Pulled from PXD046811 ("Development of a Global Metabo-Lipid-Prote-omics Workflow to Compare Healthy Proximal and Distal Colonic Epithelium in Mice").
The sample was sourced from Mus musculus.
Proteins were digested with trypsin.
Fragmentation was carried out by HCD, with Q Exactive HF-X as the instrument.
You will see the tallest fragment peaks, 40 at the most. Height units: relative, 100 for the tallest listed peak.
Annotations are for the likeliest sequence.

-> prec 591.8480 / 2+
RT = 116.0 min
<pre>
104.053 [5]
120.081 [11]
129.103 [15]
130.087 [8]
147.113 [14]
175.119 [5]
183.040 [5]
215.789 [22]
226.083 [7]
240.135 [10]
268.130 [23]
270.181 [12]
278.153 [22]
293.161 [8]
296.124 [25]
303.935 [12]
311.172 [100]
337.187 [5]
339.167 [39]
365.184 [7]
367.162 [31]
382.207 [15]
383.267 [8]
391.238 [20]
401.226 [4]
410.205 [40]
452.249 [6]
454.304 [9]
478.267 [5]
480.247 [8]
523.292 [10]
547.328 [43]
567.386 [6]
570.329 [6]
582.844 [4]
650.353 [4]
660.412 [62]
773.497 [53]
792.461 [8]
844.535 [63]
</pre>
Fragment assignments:
  147.113 y1+ +K
  278.153 y2+ +M
  391.238 y3+ +L
  547.328 y5+ +GV
  660.412 y6+ +L
  773.497 y7+ +I
  844.535 y8+ +A
  226.083 b3+ +AD(-h2o)G
  339.167 b4+ +L
  410.205 b5+ +A
  523.292 b6+ +I
  792.461 b9+ +LGV
  129.103 y1-H2O+
  130.087 y1-NH3+
  311.172 a4+
  382.207 a5+
  582.844 prec-H2O++
  268.130 internal D(-h2o)GL
  270.181 internal LGV
  383.267 internal ILGV
  104.053 Imm-M
Proposed sequence: AD(-h2o)GLAILGVLMK [high, 85%]
Modifications: dehydration on D2; Molecular formula: C54H95N13O14S; Mass error: -2.3 ppm; Observed mass: 1181.681 Da; Residues whose order the peaks leave open: A1-G3, G8-V9